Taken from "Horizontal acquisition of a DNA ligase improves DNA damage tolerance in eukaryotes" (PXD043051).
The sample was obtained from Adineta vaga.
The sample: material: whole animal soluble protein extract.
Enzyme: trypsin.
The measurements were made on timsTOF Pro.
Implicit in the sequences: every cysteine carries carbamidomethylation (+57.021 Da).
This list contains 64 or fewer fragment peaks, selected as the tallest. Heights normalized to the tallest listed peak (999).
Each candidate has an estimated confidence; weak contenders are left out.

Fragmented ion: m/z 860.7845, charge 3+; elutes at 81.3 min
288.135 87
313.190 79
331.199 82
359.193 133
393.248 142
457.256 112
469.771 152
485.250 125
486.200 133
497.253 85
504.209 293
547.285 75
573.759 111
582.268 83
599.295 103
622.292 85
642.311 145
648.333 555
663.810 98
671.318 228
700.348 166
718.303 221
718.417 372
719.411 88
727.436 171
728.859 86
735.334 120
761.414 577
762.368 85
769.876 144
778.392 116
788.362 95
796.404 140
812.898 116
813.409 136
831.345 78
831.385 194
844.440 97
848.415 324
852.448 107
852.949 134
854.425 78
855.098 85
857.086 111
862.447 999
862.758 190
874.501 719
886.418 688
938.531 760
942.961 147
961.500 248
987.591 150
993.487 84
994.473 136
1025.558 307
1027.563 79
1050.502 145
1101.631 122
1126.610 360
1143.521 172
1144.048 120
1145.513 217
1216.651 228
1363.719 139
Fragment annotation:
727.436	y6
938.531	y8 +PN
469.771	y8^2+
1025.558	y9 +S
1126.610	y10 +T
718.417	y13^2+ +PVL
288.135	b2 +TW
504.209	b4 +SE
831.345	b7 +PTE
1145.513	b10 +SNL
486.200	b4-H2O
855.098	parent-NH3^3+
642.311	int(PTESNL)
Candidate peptides:
* TWSEPTESNLPVLTSPNPIEQLK (prob. 0.90)
PTMs: none
Precursor error: +7.7 ppm
Explained intensity: 25%
Source protein: Beta-galactosidase (EDS130_LOCUS10806, A0A813XNJ2)
Protein positions: 447-469